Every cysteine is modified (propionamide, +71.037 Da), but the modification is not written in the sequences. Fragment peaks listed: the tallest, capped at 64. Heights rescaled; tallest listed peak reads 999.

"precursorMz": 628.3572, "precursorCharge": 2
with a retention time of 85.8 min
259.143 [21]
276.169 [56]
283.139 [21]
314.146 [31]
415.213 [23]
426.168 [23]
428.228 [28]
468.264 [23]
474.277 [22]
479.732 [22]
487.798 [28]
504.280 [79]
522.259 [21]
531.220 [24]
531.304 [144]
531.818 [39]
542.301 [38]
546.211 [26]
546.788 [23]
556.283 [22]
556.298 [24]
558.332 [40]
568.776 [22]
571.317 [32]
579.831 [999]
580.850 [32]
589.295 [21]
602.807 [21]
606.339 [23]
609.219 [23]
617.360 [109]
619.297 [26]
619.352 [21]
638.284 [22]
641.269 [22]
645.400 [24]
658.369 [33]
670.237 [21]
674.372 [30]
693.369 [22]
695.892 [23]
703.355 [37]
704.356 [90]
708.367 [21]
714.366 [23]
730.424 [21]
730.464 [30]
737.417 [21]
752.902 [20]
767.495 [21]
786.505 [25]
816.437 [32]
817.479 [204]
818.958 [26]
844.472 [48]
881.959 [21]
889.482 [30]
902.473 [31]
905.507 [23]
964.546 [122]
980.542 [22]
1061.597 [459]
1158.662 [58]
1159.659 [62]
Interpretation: PPPFSLIVETR
Estimated confidence: high
Other contenders: -
PTMs: none | Chemical formula: C59H94N14O16 | Calculated monoisotopic mass: 1254.6972 Da | Error: +2.1 ppm | Share of listed intensity explained: 66% | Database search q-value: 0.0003 | Protein: Synaptojanin-1 (SYNJ1, O43426) | Cleavage: one end was not made by the enzyme | Order not fixed by the main ion series: S5-L6, V8-E9, T10-R11
Peaks accounted for: y2 (276.17), y4 (504.28), y5 (617.36), y7 (817.48), y8 (964.55), y9 (1061.60), y9++ (531.30), y10 (1158.66), y10++ (579.83), b9 (980.54), y2-NH3 (259.14), y10-NH3++ (571.32), p-H2O++ (619.35), internal PPFSL (542.30), internal PFSLI (558.33), y10 isotope (1159.66)

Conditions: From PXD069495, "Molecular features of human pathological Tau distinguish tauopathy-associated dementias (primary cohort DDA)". The material is from Homo sapiens. Sample details: material: cerebral cortex; clinical group: chronic traumatic encephalopathy; extract: sarkosyl-insoluble fraction. Protein cleavage by trypsin. The measurements were made on timsTOF Pro.